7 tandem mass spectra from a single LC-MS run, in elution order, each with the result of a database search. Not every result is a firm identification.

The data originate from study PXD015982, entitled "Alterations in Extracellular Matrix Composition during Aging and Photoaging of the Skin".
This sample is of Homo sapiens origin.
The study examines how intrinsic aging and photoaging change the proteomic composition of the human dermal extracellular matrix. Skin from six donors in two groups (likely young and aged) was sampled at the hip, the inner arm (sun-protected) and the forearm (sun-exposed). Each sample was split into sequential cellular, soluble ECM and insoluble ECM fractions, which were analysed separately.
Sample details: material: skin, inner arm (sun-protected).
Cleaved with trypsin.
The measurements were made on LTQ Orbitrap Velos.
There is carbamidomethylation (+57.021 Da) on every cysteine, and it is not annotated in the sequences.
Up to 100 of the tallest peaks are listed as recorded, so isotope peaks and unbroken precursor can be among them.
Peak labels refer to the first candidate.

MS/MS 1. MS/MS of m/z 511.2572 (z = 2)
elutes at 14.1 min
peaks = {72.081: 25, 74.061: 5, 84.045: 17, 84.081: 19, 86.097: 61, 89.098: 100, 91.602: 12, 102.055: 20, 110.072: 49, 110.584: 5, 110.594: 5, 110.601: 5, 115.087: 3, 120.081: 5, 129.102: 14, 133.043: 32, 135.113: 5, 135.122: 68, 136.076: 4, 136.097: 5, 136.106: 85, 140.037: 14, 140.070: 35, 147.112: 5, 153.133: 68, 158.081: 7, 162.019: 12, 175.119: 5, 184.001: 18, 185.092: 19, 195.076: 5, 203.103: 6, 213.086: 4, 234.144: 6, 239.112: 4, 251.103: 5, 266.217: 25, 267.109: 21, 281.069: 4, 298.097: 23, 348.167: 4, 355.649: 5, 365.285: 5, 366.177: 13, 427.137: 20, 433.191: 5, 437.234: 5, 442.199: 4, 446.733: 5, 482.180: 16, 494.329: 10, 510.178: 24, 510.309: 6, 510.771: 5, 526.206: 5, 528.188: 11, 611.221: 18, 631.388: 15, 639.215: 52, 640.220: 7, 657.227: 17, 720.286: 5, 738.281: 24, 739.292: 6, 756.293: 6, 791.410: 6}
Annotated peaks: none made
First choice: no reliable match

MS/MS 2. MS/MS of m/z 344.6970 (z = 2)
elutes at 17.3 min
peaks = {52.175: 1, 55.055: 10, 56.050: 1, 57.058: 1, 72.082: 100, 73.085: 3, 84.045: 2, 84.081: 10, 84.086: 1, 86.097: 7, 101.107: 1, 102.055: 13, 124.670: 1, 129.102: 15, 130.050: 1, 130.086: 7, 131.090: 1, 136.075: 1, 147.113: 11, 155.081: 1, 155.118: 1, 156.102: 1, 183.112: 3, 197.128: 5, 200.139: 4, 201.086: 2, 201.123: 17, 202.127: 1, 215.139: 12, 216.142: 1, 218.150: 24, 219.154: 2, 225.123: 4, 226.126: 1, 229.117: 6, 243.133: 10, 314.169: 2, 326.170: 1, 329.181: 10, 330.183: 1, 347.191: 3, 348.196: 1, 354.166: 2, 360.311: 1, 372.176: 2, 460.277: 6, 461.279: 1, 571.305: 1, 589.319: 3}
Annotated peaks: none made
First choice: no reliable match

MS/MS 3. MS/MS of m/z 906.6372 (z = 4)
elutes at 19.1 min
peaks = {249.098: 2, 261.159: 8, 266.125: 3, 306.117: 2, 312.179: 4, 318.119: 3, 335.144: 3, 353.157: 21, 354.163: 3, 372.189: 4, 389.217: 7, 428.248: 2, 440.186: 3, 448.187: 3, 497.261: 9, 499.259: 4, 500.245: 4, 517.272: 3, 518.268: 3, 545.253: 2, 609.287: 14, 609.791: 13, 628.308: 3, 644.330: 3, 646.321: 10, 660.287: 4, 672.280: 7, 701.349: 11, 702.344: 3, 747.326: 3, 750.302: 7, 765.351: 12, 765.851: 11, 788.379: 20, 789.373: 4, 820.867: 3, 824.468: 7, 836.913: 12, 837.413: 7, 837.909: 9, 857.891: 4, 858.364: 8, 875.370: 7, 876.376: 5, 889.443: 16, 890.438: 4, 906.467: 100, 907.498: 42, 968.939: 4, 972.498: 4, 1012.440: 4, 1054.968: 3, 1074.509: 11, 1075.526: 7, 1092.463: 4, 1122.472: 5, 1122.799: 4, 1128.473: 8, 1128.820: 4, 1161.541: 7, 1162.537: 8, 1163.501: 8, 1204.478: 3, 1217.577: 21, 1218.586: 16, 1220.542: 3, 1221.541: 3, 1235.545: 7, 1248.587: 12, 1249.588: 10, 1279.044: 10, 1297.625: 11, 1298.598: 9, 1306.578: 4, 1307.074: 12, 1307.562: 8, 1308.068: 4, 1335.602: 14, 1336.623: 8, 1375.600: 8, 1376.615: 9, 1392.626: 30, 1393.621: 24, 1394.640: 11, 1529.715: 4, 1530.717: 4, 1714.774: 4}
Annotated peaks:
312.179 → y2+ +HR
497.261 → y4+ +GQ
644.330 → y5+ +F
701.349 → y6+ +G
788.379 → y7+ +S
889.443 → y8+ +T
1074.509 → y10+ +GQ
1161.541 → y11+ +S
1248.587 → y12+ +S
1335.602 → y13+ +S
1392.626 → y14+ +G
1529.715 → y15+ +H
765.351 → y15++
1714.774 → y17+ +GQ
857.891 → y17++
1054.968 → y21++
1306.578 → y27++
353.157 → b3+ +SHQ
440.186 → b4+ +S
875.370 → b8+
1012.440 → b9+ +H
500.245 → y9-H2O++
1375.600 → y14-NH3+
820.867 → y16-NH3++
335.144 → b3-H2O+
672.280 → b6-H2O+
266.125 → int(HQ)
354.163 → b3+ 13C
765.851 → y15++ 13C
876.376 → b8+ 13C
1162.537 → y11+ 13C
1249.588 → y12+ 13C
1307.074 → y27++ 13C
1376.615 → y14-NH3+ 13C
1393.621 → y14+ 13C
1530.717 → y15+ 13C
First choice: SHQSSYGQHGSGSSQSSGYGQHGSSSGQTSGFGQHR [99%]

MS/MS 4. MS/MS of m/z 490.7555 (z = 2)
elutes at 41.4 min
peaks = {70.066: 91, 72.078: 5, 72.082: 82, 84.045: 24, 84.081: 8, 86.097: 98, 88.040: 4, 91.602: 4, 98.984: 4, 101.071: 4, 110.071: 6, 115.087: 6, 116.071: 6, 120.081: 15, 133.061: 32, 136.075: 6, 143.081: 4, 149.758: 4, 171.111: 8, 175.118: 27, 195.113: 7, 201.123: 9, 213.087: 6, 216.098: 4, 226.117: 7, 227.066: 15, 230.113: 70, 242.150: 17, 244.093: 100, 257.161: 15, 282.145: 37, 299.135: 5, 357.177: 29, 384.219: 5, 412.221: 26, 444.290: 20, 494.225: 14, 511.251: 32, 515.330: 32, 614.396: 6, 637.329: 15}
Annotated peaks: none made
First choice: no confident match

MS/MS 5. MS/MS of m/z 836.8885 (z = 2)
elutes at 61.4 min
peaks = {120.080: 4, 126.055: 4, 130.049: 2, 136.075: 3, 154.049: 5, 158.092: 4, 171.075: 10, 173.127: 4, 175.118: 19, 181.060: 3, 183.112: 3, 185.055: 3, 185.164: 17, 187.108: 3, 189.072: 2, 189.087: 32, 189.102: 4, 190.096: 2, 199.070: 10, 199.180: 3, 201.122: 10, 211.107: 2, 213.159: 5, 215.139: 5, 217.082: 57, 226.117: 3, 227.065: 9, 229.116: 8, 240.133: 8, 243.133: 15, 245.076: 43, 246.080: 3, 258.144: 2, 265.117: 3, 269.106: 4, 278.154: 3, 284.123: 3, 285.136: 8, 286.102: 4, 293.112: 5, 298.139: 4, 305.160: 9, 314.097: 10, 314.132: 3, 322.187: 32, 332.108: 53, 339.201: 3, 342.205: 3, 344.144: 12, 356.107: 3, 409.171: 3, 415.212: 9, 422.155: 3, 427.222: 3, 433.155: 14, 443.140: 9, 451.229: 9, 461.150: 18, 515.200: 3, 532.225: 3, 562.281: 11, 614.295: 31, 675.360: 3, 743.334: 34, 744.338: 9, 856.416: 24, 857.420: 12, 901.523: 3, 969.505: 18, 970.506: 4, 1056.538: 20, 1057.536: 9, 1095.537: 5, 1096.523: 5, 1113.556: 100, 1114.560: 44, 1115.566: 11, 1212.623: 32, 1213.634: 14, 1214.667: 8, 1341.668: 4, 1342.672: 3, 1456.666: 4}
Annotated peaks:
175.118 → y1+ +R
322.187 → y2+ +F
451.229 → y3+ +E
614.295 → y4+ +Y
743.334 → y5+ +E
856.416 → y6+ +I
969.505 → y7+ +L
1056.538 → y8+ +S
1113.556 → y9+ +G
1212.623 → y10+ +V
1341.668 → y11+ +E
217.082 → b2+ +SE
332.108 → b3+ +D
461.150 → b4+ +E
158.092 → y1-NH3+
305.160 → y2-NH3+
1095.537 → y9-H2O+
1096.523 → y9-NH3+
199.070 → b2-H2O+
314.097 → b3-H2O+
443.140 → b4-H2O+
189.087 → a2+
433.155 → a4+
173.127 → int(SL-CO)
183.112 → int(SL-H2O)
201.122 → int(SL)
211.107 → int(EV-H2O)
215.139 → int(IE-CO)
227.065 → int(ED-H2O)
229.116 → int(EV)
240.133 → int(GSL-H2O)
243.133 → int(IE)
245.076 → int(ED)
258.144 → int(GSL)
265.117 → int(EY-CO)
293.112 → int(EY)
344.144 → int(DEV)
422.155 → int(EYE)
120.080 → Imm-F
136.075 → Imm-Y
246.080 → int(ED) 13C
744.338 → y5+ 13C
857.420 → y6+ 13C
970.506 → y7+ 13C
1057.536 → y8+ 13C
1114.560 → y9+ 13C
1115.566 → y9+ 13C2
1213.634 → y10+ 13C
1342.672 → y11+ 13C
First choice: SEDEVGSLIEYEFR [99%]

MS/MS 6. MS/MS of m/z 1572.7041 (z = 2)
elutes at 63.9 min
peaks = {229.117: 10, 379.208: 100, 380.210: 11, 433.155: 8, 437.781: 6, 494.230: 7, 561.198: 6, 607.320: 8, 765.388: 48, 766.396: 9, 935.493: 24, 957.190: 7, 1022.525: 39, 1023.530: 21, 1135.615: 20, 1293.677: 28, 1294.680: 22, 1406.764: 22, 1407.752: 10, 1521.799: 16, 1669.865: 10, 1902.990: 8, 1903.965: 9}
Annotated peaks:
379.208 → y3+ +GFR
607.320 → y5+ +LD
765.388 → y7+ +GT
935.493 → y9+ +GI
1022.525 → y10+ +S
1135.615 → y11+ +L
1293.677 → y13+ +GT
1406.764 → y14+ +L
1521.799 → y15+ +D
229.117 → b2+ +EV
433.155 → int(TSED)
380.210 → y3+ 13C
766.396 → y7+ 13C
1023.530 → y10+ 13C
1294.680 → y13+ 13C
First choice: EVVTSEDGSDCPEAM(ox)DLGTLSGIGTLDGFR [90%]

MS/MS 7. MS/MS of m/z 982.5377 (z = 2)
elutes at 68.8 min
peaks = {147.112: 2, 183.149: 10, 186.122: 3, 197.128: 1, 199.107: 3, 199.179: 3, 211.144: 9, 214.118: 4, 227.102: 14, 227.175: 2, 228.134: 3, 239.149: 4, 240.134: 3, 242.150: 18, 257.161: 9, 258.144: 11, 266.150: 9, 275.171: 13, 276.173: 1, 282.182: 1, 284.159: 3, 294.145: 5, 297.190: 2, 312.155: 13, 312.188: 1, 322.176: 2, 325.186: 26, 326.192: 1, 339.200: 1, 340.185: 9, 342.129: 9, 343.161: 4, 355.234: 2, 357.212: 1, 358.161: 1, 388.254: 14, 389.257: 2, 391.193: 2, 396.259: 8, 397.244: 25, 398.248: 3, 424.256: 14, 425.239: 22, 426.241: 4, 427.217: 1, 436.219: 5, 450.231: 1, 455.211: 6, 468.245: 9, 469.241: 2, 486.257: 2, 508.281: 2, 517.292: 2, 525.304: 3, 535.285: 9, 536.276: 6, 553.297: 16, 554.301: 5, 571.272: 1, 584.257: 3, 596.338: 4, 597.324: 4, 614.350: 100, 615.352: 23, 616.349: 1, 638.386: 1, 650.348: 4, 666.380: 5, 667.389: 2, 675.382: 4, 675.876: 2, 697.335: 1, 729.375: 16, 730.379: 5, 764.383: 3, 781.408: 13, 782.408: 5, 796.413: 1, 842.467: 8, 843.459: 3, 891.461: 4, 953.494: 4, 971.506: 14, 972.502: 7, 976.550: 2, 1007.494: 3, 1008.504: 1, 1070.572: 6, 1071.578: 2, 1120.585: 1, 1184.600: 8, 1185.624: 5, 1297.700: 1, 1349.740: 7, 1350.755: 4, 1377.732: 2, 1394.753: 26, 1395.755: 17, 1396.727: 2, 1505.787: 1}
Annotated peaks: none made
First choice: unidentified